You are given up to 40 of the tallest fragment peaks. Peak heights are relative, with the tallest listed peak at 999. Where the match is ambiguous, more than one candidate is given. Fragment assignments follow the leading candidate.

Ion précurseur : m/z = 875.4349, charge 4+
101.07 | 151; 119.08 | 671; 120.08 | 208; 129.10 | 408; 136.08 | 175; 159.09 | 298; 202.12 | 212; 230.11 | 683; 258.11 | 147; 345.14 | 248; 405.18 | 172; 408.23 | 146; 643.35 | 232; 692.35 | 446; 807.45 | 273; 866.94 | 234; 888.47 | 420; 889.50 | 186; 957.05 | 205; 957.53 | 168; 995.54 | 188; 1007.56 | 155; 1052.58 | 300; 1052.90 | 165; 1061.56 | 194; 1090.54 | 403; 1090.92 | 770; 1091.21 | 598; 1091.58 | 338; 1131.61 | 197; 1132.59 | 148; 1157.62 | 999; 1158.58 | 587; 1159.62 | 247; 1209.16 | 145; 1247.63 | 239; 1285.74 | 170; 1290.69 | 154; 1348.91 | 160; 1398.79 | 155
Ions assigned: 101.07 -> immonium Q, 120.08 -> immonium F, 136.08 -> immonium Y, 159.09 -> immonium W, 202.12 -> a(2), 230.11 -> b(2), 345.14 -> b(3), 692.35 -> y(5), 888.47 -> y(7), 1090.54 -> y(29)^3+
ID: TQDGLGPLHYGVC(+57.02)STWLSQLKPGDPVPC(+57.02)FIR (tentative)
Observed mass: 3497.710 Da

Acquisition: Source species: Homo sapiens. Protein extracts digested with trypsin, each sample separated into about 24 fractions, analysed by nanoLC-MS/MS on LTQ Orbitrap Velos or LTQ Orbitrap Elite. The digest was prepared with trypsin. Dissociation method: HCD.